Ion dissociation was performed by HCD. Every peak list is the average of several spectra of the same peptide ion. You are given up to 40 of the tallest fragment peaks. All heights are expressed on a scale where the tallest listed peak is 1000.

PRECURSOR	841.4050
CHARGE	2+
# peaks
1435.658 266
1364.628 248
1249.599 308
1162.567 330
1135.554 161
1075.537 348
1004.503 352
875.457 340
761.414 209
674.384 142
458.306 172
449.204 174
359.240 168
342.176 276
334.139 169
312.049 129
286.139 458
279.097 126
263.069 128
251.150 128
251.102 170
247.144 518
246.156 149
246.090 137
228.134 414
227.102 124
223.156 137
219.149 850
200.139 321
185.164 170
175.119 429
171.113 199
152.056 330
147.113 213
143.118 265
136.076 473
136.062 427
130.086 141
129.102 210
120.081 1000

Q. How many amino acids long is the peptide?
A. Peptide length = 16 residues.

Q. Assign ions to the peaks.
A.
m/z 175.119: y(1)+ +R
m/z 246.156: y(2)+ +A
m/z 359.240: y(3)+ +L
m/z 458.306: y(4)+ +V
m/z 674.384: y(6)+ +SE
m/z 761.414: y(7)+ +S
m/z 875.457: y(8)+ +N
m/z 1004.503: y(9)+ +E
m/z 1075.537: y(10)+ +A
m/z 1162.567: y(11)+ +S
m/z 1249.599: y(12)+ +S
m/z 1364.628: y(13)+ +D
m/z 1435.658: y(14)+ +A
m/z 247.144: b(2)+ +VF
m/z 219.149: a(2)+
m/z 334.139: FAD internal
m/z 120.081: F immonium

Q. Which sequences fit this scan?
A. VFADSSAENSSEVLAR (99%)

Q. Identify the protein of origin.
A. Nucleoside triphosphate pyrophosphohydrolase (mazG, P0AEY3), residues 99 to 114.

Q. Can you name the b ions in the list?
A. b2.

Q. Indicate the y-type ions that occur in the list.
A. y1, y2, y3, y4, y6, y7, y8, y9, y10, y11, y12, y13 and y14.

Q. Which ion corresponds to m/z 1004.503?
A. The peak at m/z 1004.503 is assigned to y(9)+, which represents the last 9 residues (ENSSEVLAR), charge 1+.